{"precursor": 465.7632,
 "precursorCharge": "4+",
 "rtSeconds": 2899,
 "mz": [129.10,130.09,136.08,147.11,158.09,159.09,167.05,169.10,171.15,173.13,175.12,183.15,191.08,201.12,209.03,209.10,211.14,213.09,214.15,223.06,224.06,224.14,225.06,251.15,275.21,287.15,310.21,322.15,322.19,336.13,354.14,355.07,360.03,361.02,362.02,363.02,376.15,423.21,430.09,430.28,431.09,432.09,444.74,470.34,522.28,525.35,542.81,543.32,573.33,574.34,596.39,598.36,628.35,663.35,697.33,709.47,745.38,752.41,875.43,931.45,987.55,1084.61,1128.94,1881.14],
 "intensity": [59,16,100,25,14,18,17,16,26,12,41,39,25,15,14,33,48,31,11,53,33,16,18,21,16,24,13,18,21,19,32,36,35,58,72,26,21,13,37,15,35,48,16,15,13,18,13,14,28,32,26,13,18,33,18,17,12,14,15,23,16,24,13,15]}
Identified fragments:
147.11,y_1
275.21,y_2
525.35,y_4
596.39,y_5
709.47,y_6
987.55,y_8
1084.61,y_9
542.81,y_9^2
201.12,b_2
129.10,y_1-H2O
130.09,y_1-NH3
173.13,a_2
136.08,Imm-Y
543.32,y_9^2 isotope
Top hit: LSEHPIVPDYLAHIKK
Conf.: secure
Runners-up: none
Modified residues: none; Share of listed intensity explained: 23%; Bond coverage: 8 of 15; Source protein: Bifunctional Phosphomannomutase/phosphoglucomutase (manB, A0A0K2GFY5)

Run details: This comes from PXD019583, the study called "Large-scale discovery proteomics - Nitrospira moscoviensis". Sample from Nitrospira moscoviensis. Recorded for this sample: run type: fraction series; strain: M-1; genome: NZ_CP011801.1; material: cells; medium: NOB mineral salts medium with nitrite; setting: membrane bioreactor, steady state; extract: soluble protein fraction, high pH reversed-phase fractionated; fraction: high pH fraction 8. The digest was prepared with trypsin. The peptides were measured on Q Exactive.